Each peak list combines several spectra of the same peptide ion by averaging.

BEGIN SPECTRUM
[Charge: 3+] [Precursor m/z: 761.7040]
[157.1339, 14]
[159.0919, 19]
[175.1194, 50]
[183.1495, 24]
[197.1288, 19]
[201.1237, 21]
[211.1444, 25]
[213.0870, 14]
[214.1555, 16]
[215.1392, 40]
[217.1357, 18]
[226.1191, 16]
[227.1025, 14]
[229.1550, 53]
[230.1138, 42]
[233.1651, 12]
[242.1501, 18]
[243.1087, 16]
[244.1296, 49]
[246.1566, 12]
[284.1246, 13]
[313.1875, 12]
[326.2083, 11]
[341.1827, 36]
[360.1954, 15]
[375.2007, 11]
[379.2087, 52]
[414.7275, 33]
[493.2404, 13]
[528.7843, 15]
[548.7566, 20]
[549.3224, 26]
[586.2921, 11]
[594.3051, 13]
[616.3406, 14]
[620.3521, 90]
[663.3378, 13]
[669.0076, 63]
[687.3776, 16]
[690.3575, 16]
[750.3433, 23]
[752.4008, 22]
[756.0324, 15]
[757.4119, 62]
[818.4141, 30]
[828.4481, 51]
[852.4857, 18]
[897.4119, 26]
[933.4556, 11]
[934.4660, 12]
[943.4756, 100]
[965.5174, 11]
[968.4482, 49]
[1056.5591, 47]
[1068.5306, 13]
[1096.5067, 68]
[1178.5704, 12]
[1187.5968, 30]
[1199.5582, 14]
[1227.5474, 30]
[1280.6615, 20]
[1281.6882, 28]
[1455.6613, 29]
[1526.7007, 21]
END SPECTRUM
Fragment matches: 943.48 (y8+), 620.35 (y5+), 1096.51 (b9+), 669.01 (y17+++), 757.41 (y6+), 379.21 (y6++), 828.45 (y7+), 175.12 (y1+), 968.45 (b8+), 1056.56 (y9+), 414.73 (y7++), 1227.55 (b10+), 1187.60 (y10+), 1455.66 (b12+), 897.41 (b7+), 750.34 (b6+), 1526.70 (b13+), 548.76 (b9++), 528.78 (y9++), 756.03 (parent-NH3+++), 1199.56 (a10+), 594.31 (y10++), 375.20 (NFL internal)
Candidate: YDIRSDFAQMLDAHANFLR
Certainty: 99%
Alternative assignments: n/a
Elemental formula: C101H151N29O30S
Calculated monoisotopic mass: 2282.0902 Da
Explained intensity: 53%
Bond coverage: 11 of 18
Protein: Peptidoglycan-associated lipoprotein (pal, P0A912)
Residues: 78-96
Species: Escherichia coli
Stretches of unproven order: Y1-D2, I3-D6, A15-L18

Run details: Species of origin: Escherichia coli. Fragmentation mode: HCD.